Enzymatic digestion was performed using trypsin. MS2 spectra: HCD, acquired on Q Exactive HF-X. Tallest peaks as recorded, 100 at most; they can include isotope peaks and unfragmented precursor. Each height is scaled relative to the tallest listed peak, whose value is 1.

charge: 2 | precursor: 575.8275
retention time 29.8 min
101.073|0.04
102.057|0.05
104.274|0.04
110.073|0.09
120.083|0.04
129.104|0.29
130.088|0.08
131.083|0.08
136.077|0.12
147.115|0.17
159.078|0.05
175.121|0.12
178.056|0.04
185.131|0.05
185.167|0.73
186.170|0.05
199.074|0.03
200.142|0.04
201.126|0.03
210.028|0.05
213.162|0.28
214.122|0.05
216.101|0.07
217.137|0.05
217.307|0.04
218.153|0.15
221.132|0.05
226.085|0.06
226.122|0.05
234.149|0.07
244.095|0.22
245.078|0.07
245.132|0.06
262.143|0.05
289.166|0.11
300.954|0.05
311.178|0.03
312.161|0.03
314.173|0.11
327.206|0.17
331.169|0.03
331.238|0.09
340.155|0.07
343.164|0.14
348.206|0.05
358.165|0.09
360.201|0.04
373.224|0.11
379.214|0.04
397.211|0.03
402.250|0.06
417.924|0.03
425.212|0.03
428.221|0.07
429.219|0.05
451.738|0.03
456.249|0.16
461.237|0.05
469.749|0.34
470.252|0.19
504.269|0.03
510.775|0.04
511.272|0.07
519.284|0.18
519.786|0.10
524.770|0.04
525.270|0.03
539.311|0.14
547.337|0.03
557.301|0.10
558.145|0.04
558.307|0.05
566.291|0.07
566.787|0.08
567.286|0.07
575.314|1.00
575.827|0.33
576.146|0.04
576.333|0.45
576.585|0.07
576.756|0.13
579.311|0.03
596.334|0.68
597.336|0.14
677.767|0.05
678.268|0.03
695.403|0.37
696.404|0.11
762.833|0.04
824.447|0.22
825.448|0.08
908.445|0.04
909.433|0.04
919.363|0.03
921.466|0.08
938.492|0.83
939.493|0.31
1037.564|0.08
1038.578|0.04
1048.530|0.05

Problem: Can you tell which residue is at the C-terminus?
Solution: Arginine, i.e. R.

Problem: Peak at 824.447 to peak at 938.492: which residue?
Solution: A difference of 114.045 is observed; it matches asparagine (N), residue mass 114.043.

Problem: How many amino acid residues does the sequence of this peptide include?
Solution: Peptide length = 10 residues.

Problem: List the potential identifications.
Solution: IVNEVGHINR (very strong)

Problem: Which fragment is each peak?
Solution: 102.057 imm(E) | 110.073 imm(H) | 175.121 y(1) | 185.167 a(2) | 186.170 a(2) isotope | 213.162 b(2) | 214.122 int VN | 216.101 int NE-CO | 226.085 int NE-H2O | 244.095 int NE | 289.166 y(2) | 327.206 b(3) | 343.164 int VNE | 348.206 y(6)²⁺ | 402.250 y(3) | 456.249 b(4) | 461.237 y(8)-NH3²⁺ | 469.749 y(8)²⁺ | 470.252 y(8)²⁺ isotope | 510.775 y(9)-NH3²⁺ | 519.284 y(9)²⁺ | 519.786 y(9)²⁺ isotope | 539.311 y(4) | 575.827 precursor²⁺ | 576.333 precursor²⁺ isotope | 579.311 y(5)-NH3 | 596.334 y(5) | 597.336 y(5) isotope | 695.403 y(6) | 696.404 y(6) isotope | 824.447 y(7) | 825.448 y(7) isotope | 921.466 y(8)-NH3 | 938.492 y(8) | 939.493 y(8) isotope | 1037.564 y(9)

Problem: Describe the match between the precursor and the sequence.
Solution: Against the calculated m/z of 575.8200, the error is +13.0 ppm.

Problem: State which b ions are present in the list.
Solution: b2, b3 and b4.

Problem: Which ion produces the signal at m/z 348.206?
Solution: m/z 348.206 represents y(6)²⁺, namely the last 6 residues (VGHINR), charge 2+.

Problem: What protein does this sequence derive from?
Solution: GMP synthase [glutamine-hydrolyzing] (guaA, A0AB35FZ54, Leuconostoc gelidum), residues 491 to 500 (other genes whose proteins hold it: 1).